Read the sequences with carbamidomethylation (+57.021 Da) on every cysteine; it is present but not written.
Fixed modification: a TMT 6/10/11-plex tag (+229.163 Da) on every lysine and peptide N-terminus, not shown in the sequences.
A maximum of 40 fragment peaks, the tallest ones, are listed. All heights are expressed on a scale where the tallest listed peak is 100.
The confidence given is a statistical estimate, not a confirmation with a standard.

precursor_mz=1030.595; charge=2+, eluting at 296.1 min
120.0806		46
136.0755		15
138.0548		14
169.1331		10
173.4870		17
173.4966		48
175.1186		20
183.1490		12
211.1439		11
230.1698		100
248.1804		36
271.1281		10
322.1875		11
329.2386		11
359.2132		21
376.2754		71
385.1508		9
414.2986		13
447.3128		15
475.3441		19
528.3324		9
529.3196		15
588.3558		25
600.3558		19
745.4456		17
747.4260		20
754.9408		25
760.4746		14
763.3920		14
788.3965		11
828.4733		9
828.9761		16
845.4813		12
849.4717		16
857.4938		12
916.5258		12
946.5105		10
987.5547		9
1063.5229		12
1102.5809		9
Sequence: VAGAVTELIQAAEAMK - 90%
Elemental formula: C85[13C]8H160N20[15N]2O27S
Calculated mass: 2059.1753 Da
Explained intensity: 28%
Cleavages seen: 5 of 15
Neutral mass: 2059.175 Da
Fragment ions: y1 (376.2754) | y6 (849.4717) | b1 (329.2386) | b4 (528.3324) | b7 (857.4938) | tag ion (230.1698)

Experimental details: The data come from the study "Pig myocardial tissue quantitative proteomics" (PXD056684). The sample is from Sus scrofa domesticus. Conditions of this sample: strain: Large White; material: myocardial tissue. Digest: trypsin. Fragmentation was carried out by HCD, with Orbitrap Fusion as the instrument.